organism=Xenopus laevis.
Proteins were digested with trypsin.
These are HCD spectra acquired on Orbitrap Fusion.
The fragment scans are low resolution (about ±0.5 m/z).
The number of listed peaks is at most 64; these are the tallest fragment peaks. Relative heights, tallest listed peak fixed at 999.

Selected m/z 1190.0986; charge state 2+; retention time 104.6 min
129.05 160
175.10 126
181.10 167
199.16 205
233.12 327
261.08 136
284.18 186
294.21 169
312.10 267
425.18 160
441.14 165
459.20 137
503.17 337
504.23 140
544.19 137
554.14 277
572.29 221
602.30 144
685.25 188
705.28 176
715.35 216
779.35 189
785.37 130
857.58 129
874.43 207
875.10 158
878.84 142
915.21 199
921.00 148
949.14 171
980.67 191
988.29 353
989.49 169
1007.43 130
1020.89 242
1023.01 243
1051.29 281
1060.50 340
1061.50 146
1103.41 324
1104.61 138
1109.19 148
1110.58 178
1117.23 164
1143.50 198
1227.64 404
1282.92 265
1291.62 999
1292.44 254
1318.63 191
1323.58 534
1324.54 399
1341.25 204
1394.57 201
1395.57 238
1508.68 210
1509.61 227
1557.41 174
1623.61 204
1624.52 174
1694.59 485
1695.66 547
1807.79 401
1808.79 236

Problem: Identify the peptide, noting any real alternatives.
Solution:
  M(ox)LPTIIADNAGYDSADLVSQLR: almost certain

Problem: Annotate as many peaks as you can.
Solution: 175.10 y1, 233.12 a2, 261.08 b2, 441.14 b4-H2O, 459.20 b4, 503.17 y4, 504.23 y4 isotope, 544.19 a5, 554.14 b5-H2O, 572.29 b5, 602.30 y5, 685.25 b6, 715.35 y6, 988.29 y9, 1060.50 y20 2+, 1103.41 y10, 1323.58 y12, 1324.54 y12 isotope, 1394.57 y13, 1508.68 y14, 1509.61 y14 isotope, 1623.61 y15, 1624.52 y15 isotope, 1694.59 y16, 1695.66 y16 isotope, 1807.79 y17, 1808.79 y17 isotope

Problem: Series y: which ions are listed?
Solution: y1, y4, y5, y6, y9, y10, y12, y13, y14, y15, y16, y17 and y20.

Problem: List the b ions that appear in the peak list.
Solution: b2, b4, b5 and b6.

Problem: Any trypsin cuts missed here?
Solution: No site was missed.